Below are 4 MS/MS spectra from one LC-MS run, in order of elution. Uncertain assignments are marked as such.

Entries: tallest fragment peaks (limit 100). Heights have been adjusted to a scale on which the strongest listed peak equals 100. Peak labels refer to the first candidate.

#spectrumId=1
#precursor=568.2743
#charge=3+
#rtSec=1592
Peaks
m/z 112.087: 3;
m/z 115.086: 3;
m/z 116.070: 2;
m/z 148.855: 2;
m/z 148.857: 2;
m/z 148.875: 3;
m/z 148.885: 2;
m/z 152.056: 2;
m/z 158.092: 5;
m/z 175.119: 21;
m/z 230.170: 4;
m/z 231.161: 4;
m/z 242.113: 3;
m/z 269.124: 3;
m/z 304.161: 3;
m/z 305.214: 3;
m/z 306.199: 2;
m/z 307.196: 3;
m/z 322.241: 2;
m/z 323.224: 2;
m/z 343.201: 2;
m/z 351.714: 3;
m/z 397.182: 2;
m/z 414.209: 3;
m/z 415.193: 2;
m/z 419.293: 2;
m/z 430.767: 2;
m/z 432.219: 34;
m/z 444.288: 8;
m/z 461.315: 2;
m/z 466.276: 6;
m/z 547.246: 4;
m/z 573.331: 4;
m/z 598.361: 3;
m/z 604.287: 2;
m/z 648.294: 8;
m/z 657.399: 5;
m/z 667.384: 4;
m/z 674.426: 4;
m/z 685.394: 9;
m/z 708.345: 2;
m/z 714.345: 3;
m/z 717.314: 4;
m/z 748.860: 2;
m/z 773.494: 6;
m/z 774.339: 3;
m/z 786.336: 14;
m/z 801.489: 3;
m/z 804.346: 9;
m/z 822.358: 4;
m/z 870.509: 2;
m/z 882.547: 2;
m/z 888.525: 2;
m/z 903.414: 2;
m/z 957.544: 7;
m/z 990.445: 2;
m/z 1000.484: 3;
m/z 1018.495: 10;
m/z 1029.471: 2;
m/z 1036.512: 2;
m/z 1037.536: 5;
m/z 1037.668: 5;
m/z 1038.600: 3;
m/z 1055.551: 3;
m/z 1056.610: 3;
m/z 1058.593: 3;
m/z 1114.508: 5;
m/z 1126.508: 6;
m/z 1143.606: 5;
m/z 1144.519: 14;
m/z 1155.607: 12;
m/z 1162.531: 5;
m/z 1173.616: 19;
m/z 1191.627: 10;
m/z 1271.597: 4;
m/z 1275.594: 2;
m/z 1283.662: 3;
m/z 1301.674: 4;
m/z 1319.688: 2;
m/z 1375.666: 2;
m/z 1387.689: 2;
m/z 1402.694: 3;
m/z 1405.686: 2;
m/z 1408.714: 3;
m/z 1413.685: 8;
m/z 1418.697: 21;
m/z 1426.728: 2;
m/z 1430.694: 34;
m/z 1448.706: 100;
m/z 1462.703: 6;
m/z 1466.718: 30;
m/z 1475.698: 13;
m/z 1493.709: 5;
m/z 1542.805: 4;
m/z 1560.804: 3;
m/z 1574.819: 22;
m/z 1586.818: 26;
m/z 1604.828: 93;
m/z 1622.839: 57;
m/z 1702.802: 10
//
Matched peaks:
m/z 112.09: imm. R-NH3
m/z 158.09: y(1)-NH3
m/z 175.12: y(1)
m/z 231.16: b(1)²⁺
m/z 242.11: int. PGS
m/z 304.16: y(2)
m/z 305.21: cleaved tag
m/z 343.20: b(4)-NH3²⁺
m/z 351.71: b(4)²⁺
m/z 414.21: y(3)-H2O
m/z 415.19: y(3)-NH3
m/z 432.22: y(3)
m/z 461.32: b(1)
m/z 547.25: y(4)
m/z 598.36: b(3)-NH3
m/z 648.29: y(5)
m/z 685.39: b(4)-NH3
m/z 717.31: y(6)-H3PO4
m/z 773.49: a(5)
m/z 801.49: b(5)
m/z 804.35: y(7)-H3PO4
m/z 870.51: b(6)-H2O
m/z 888.53: b(6)
m/z 903.41: y(8)-H3PO4
m/z 957.54: b(7)-H3PO4
m/z 990.45: y(9)-H3PO4
m/z 1058.59: b(8)-H3PO4
m/z 1144.52: y(11)-H3PO4
m/z 1173.62: b(9)-H3PO4
m/z 1271.60: b(9)
m/z 1301.67: b(10)-H3PO4
m/z 1702.80: prec
Candidate sequences:
#1 (+304.21)-RPGSVSS(+79.97)TDQER (95%)
Source protein: Probable E3 ubiquitin-protein ligase IRF2BPL (Irf2bpl, Q8K3X4)
Measured neutral mass: 1701.801 Da
Order not shown by the fragments: P2-S4

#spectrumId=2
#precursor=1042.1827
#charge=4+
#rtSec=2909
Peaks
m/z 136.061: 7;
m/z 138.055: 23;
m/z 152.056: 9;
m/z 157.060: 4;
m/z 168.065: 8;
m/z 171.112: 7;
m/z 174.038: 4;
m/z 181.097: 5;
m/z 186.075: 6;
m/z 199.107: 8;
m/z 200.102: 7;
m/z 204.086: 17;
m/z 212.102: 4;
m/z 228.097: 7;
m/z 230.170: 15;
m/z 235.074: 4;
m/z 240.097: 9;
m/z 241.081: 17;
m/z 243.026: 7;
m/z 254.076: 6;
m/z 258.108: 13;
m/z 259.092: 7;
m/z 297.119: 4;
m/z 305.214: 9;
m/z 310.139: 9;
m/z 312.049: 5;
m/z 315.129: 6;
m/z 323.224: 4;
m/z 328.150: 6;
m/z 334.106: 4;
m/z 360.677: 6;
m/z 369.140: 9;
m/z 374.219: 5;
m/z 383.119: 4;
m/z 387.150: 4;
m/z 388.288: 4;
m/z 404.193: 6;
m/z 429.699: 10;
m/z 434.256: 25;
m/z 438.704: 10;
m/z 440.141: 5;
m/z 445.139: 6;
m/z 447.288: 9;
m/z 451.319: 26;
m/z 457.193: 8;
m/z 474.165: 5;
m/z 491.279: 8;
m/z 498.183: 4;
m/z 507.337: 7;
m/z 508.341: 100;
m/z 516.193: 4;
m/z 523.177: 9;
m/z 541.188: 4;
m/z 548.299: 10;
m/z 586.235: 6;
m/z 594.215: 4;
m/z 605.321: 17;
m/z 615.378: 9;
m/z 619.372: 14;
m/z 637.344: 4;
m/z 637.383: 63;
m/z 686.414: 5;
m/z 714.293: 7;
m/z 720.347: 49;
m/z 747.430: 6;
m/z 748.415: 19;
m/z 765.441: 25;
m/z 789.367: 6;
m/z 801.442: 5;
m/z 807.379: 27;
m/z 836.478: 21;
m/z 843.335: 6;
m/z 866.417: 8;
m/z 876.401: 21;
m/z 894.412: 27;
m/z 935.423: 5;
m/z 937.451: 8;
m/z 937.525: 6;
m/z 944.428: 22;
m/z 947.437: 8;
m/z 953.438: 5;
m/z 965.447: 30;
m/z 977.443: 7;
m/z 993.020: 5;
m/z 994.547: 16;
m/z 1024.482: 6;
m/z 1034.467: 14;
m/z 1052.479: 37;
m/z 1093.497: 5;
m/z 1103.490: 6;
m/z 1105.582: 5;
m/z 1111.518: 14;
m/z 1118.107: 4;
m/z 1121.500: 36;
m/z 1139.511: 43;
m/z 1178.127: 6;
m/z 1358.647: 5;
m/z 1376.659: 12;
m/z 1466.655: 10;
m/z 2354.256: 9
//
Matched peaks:
m/z 171.11: int. PT-CO
m/z 181.10: int. PT-H2O
m/z 199.11: int. PT
m/z 200.10: int. AQ
m/z 240.10: int. EQ-H2O
m/z 241.08: int. EE-H2O
m/z 258.11: int. EQ
m/z 259.09: int. EE
m/z 297.12: int. EQG-H2O
m/z 305.21: cleaved tag
m/z 310.14: int. PTE-H2O
m/z 315.13: int. EQG
m/z 328.15: int. PTE
m/z 334.11: int. GEM(+15.99)
m/z 369.14: int. EEQ-H2O
m/z 374.22: y(4)-H2O²⁺
m/z 387.15: int. EEQ
m/z 434.26: b(1)
m/z 451.32: y(1)
m/z 457.19: int. PTEE
m/z 491.28: b(2)
m/z 508.34: y(2)
m/z 516.19: int. EEEQ
m/z 548.30: b(3)
m/z 586.24: int. PTEEE
m/z 605.32: b(4)
m/z 619.37: y(3)-H2O
m/z 637.38: y(3)
m/z 714.29: int. PTEEEQ
m/z 720.35: b(5)
m/z 747.43: y(4)-H2O
m/z 748.42: y(4)-NH3
m/z 765.44: y(4)
m/z 789.37: b(6)-H2O
m/z 807.38: b(6)
m/z 836.48: y(5)
m/z 866.42: a(7)
m/z 876.40: b(7)-H2O
m/z 894.41: b(7)
m/z 937.45: a(8)
m/z 937.53: y(6)
m/z 947.44: b(8)-H2O
m/z 965.45: b(8)
m/z 994.55: y(7)
m/z 1024.48: a(9)
m/z 1034.47: b(9)-H2O
m/z 1052.48: b(9)
m/z 1105.58: y(8)-H2O
m/z 1111.52: a(10)
m/z 1121.50: b(10)-H2O
m/z 1139.51: b(10)
m/z 1466.66: b(13)
Candidate sequences:
#1 (+304.21)-EGGGDSSASSPTEEEQEQGEM(+15.99)S(+79.97)AC(+57.02)SDEGTAQEGK(+304.21) (55%)
#2 (+304.21)-EGGGDSSASSPTEEEQEQGEM(+15.99)SAC(+57.02)S(+79.97)DEGTAQEGK(+304.21) (40%)
The fragments leave the site open.
Source protein: MARCKS-related protein (Marcksl1, P28667)
Measured neutral mass: 4164.702 Da

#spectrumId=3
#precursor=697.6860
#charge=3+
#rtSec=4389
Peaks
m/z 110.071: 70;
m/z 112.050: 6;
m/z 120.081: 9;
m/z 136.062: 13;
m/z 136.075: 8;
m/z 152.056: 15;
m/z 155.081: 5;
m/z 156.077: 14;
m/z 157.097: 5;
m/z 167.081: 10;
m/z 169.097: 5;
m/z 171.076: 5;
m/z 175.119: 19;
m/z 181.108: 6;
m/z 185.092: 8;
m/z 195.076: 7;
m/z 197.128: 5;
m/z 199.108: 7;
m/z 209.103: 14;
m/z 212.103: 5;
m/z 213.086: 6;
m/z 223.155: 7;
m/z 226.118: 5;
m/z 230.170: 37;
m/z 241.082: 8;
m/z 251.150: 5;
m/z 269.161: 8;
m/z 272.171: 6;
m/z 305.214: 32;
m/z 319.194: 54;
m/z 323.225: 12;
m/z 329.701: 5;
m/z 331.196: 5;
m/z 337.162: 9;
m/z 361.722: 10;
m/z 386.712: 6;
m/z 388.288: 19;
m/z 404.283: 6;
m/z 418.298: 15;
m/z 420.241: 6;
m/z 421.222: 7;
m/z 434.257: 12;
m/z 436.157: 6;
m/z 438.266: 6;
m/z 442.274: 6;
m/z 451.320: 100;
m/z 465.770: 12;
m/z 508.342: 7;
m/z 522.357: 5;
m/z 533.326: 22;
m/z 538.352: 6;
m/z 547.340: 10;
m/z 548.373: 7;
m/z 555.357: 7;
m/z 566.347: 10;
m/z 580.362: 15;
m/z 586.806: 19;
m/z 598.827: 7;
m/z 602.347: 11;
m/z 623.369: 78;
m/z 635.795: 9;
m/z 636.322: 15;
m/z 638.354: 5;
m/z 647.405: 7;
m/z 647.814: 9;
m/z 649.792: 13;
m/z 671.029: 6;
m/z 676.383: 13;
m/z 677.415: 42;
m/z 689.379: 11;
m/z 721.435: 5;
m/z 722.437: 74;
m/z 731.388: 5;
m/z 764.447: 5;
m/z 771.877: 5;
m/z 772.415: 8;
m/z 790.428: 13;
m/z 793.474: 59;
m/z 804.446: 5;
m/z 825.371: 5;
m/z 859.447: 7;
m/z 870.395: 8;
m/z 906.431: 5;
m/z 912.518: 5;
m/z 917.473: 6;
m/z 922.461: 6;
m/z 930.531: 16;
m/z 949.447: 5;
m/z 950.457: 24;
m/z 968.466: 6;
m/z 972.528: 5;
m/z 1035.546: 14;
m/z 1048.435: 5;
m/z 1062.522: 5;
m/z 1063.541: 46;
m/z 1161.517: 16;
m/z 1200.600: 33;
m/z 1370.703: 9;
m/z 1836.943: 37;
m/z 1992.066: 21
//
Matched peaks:
m/z 110.07: imm. H
m/z 157.10: int. VG
m/z 181.11: int. HA-CO
m/z 209.10: int. HA
m/z 223.16: int. LH-CO
m/z 251.15: int. LH
m/z 305.21: cleaved tag
m/z 361.72: y(4)²⁺
m/z 418.30: b(1)
m/z 451.32: y(1)
m/z 465.77: y(6)²⁺
m/z 533.33: b(2)
m/z 566.35: y(2)
m/z 602.35: b(3)-H3PO4
m/z 623.37: y(3)
m/z 636.32: b(9)-H3PO4²⁺
m/z 649.79: b(8)²⁺
m/z 689.38: b(4)-H3PO4
m/z 722.44: y(4)
m/z 771.88: b(12)-H3PO4²⁺
m/z 790.43: b(5)-H3PO4
m/z 793.47: y(5)
m/z 870.40: b(5)-H2O
m/z 912.52: y(6)-H2O
m/z 930.53: y(6)
m/z 950.46: b(6)-H3PO4
m/z 1048.44: b(6)
m/z 1063.54: b(7)-H3PO4
m/z 1161.52: b(7)
m/z 1200.60: b(8)-H3PO4
m/z 1370.70: b(10)-H3PO4
Candidate sequences:
#1 (+304.21)-LDS(+79.97)STC(+57.02)LHAVGDK(+304.21) (70%)
#2 (+304.21)-LDSS(+79.97)TC(+57.02)LHAVGDK(+304.21) (20%)
The fragments leave the site open.
Source protein: Glutamine--fructose-6-phosphate aminotransferase [isomerizing] 2 (Gfpt2, Q9Z2Z9)
Measured neutral mass: 2090.036 Da

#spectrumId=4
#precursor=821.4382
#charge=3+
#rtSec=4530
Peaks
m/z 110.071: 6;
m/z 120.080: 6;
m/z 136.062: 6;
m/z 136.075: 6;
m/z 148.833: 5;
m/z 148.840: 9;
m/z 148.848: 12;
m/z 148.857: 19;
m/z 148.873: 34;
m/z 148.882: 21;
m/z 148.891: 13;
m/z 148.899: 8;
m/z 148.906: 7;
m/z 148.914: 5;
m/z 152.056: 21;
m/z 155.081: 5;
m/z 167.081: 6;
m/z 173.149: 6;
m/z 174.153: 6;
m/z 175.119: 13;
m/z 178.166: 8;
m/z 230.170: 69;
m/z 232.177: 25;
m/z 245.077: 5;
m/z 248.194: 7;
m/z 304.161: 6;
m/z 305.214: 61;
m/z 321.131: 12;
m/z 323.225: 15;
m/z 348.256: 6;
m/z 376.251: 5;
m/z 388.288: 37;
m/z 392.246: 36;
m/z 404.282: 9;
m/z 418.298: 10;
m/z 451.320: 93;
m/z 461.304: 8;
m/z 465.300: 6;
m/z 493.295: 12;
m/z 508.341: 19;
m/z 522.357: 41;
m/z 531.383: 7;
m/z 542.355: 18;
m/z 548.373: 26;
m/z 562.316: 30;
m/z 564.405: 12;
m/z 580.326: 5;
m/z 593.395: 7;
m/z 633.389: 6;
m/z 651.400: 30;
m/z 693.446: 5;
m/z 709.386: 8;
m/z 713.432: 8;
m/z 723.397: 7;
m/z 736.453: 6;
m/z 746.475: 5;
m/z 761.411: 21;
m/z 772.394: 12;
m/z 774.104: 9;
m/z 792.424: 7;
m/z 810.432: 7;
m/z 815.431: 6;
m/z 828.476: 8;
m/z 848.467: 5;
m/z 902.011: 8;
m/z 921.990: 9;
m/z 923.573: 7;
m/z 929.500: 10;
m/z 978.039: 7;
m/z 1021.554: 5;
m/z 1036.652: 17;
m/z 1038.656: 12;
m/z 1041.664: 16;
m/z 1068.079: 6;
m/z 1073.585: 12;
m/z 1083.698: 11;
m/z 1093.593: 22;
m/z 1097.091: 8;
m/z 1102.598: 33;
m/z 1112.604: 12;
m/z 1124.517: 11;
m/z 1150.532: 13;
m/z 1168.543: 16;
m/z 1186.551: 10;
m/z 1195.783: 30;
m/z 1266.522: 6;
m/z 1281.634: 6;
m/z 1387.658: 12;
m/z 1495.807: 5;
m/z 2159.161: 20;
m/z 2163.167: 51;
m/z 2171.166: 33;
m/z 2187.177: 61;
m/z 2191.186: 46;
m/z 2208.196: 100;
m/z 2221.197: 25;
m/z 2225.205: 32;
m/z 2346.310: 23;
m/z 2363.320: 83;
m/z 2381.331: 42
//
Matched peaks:
m/z 120.08: imm. F
m/z 305.21: cleaved tag
m/z 392.25: b(1)
m/z 451.32: y(1)
m/z 465.30: a(2)
m/z 493.30: b(2)
m/z 522.36: y(2)
m/z 542.36: y(4)²⁺
m/z 562.32: b(3)-H3PO4
m/z 633.39: y(3)-H2O
m/z 651.40: y(3)
m/z 709.39: b(4)-H3PO4
m/z 713.43: y(7)²⁺
m/z 746.48: int. LK(+304.21)EA
m/z 810.43: b(5)-H3PO4
m/z 815.43: prec-H2O³⁺
m/z 828.48: y(9)²⁺
m/z 902.01: y(10)²⁺
m/z 921.99: b(11)-H3PO4²⁺
m/z 1083.70: y(4)
m/z 1168.54: b(8)-H3PO4
m/z 1266.52: b(8)
m/z 1281.63: b(9)-H3PO4
Candidate sequences:
#1 (+304.21)-STS(+79.97)FTENDLK(+304.21)EAK(+304.21) (90%)
#2 (+304.21)-STSFT(+79.97)ENDLK(+304.21)EAK(+304.21) (5%)
The fragments leave the site open.
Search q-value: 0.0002
Source protein: Synaptopodin (Synpo, Q8CC35)
Measured neutral mass: 2461.293 Da
Order not shown by the fragments: T5-E6, N7-D8

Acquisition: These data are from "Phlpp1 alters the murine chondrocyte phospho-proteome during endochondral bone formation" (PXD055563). Sample origin: Mus musculus. The sample: material: chondrocytes; extract: phosphopeptide enriched (Fe-NTA); fraction: 09. The peptides come from proteins digested with trypsin. The instrument was Orbitrap Fusion Lumos.